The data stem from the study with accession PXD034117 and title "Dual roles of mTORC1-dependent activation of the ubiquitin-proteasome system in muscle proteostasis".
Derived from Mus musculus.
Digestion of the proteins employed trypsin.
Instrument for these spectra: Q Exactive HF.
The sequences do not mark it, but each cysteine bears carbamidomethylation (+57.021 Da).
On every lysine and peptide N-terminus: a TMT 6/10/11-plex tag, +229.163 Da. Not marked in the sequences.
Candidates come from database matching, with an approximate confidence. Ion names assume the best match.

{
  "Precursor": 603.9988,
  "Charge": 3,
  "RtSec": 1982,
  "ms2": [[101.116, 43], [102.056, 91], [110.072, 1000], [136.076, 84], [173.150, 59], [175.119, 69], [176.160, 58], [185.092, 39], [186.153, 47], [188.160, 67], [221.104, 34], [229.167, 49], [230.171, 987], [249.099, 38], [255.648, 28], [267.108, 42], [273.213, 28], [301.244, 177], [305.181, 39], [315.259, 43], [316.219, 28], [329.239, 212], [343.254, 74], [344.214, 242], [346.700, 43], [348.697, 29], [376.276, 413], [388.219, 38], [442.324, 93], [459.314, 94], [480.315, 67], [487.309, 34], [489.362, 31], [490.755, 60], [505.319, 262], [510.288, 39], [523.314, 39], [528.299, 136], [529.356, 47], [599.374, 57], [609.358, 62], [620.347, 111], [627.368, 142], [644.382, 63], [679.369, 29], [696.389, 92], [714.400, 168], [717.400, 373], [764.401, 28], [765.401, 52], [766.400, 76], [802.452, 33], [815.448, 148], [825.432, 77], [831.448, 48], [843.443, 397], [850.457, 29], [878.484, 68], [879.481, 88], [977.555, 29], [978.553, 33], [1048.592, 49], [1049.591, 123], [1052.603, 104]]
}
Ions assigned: 102.056 -> immonium E, 110.072 -> immonium H, 185.092 -> internal PS, 230.171 -> whole tag, 249.099 -> internal EH-H2O, 267.108 -> internal EH, 316.219 -> a1, 344.214 -> b1, 376.276 -> y1, 487.309 -> y2-H2O, 490.755 -> b7++, 505.319 -> y2, 510.288 -> b3-H2O, 528.299 -> b3, 599.374 -> a4, 609.358 -> b4-H2O, 620.347 -> y3, 627.368 -> b4, 696.389 -> b5-H2O, 714.400 -> b5, 717.400 -> y4, 815.448 -> a6, 825.432 -> b6-H2O, 843.443 -> b6
What it could be: {"NPSVSEHLPDEK": "very high"}
Theoretical neutral mass: 1808.9674 Da; Explained intensity: 67%; Backbone bonds with an ion: 10 of 11; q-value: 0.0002; Source protein: Pericentriolar material 1 protein (Pcm1, Q9R0L6); Protein's organism: Mus musculus; Precursor neutral mass: 1808.975 Da; Residues whose order the peaks leave open: P2-S3